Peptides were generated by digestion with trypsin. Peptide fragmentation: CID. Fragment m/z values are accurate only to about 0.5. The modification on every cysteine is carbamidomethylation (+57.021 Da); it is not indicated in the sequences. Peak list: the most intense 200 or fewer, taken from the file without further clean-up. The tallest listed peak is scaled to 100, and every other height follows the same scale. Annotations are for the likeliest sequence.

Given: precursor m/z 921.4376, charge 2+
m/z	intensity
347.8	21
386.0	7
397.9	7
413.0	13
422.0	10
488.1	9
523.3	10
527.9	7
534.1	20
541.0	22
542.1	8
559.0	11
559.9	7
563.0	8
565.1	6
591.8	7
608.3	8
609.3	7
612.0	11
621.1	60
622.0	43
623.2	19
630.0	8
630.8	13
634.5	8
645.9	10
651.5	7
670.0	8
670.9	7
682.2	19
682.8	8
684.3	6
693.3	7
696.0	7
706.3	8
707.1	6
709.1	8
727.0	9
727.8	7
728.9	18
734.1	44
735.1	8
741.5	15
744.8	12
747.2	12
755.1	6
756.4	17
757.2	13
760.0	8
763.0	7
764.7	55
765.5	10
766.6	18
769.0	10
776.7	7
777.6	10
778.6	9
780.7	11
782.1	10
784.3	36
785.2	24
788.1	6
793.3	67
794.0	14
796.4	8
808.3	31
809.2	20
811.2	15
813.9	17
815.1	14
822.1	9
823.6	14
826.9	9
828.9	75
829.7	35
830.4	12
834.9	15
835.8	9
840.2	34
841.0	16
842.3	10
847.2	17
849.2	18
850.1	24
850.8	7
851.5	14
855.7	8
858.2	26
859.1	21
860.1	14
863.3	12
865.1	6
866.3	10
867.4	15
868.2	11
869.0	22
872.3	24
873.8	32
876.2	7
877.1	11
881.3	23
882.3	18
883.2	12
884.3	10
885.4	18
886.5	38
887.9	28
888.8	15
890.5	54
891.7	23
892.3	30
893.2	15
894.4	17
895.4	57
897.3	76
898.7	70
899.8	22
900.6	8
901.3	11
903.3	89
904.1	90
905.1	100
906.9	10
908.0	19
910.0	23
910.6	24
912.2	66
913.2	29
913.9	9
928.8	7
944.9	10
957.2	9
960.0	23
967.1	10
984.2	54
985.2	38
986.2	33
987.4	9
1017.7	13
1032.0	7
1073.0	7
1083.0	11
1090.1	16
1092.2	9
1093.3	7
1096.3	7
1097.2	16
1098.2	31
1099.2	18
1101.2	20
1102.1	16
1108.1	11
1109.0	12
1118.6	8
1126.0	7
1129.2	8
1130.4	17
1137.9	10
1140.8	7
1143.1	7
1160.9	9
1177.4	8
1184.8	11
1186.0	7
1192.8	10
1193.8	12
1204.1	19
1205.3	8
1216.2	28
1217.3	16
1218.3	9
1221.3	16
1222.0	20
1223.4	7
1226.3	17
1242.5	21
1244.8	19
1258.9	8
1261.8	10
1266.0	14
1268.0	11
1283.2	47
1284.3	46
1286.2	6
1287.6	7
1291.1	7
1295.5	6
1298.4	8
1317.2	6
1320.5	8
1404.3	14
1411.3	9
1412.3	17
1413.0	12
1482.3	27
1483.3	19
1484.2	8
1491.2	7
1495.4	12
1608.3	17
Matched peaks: 347.8: y3; 413.0: b6-H2O; 534.1: y4; 541.0: b7-H2O; 559.0: b7; 621.1: y5; 734.1: y6; 735.1: y6 isotope; 840.2: b10-H2O or y16-H2O++; 858.2: b10; 897.3: y7; 912.2: prec-H2O++; 984.2: y8; 985.2: y8 isotope; 1097.2: y9; 1221.3: b13; 1226.3: y10; 1283.2: y11; 1284.3: y11 isotope; 1411.3: y12; 1482.3: y13; 1483.3: y13 isotope
Sequences that fit:
1. GSGSAAQGEISYLSWNSK (prob. 99%)
Elemental formula: C79H120N22O29 | Monoisotopic mass: 1840.8592 Da | Matched intensity: 19% | Bonds covered: 11 of 17 | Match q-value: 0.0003 | Order not shown by the fragments: G1-A5, N16-K18